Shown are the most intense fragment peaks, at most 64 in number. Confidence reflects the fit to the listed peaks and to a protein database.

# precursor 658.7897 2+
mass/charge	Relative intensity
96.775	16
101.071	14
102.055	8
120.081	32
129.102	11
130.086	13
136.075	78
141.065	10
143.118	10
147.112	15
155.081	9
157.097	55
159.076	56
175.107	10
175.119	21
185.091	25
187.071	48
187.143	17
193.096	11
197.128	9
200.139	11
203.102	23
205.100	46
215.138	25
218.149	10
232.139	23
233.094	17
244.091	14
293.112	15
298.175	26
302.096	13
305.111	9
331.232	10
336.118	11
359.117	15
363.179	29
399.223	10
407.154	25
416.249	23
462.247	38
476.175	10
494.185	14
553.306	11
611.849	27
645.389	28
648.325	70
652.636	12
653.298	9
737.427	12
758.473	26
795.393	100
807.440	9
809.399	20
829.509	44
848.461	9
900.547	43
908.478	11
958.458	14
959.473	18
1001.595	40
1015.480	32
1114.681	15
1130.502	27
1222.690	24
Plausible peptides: {"DADGYFWVMGR": "near certain, 99%"}
Theoretical neutral mass: 1315.5656 Da
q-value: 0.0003
Observed mass: 1315.565 Da
Ion assignments: 175.119 (y1), 232.139 (y2), 363.179 (y3), 462.247 (y4), 648.325 (y5), 795.393 (y6), 958.458 (y7), 1015.480 (y8), 1130.502 (y9), 187.071 (b2), 302.096 (b3), 359.117 (b4), 159.076 (a2), 244.091 (internal ADG), 336.118 (internal DGY), 407.154 (internal ADGY), 120.081 (immonium F), 136.075 (immonium Y)
Probably co-isolated: TTLTAAITNVLAK [z=2] - 147.112 (y1), 203.102 (b2), 218.149 (y2), 331.232 (y3), 645.389 (y6), 758.473 (y7), 829.509 (y8), 900.547 (y9), 1001.595 (y10), 1114.681 (y11)

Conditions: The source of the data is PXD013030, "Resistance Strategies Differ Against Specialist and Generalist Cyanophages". Sample details: organism: Synechococcus; treatment: cyanophage infection. The peptides come from proteins digested with trypsin. Instrument and fragmentation method: Q Exactive, HCD.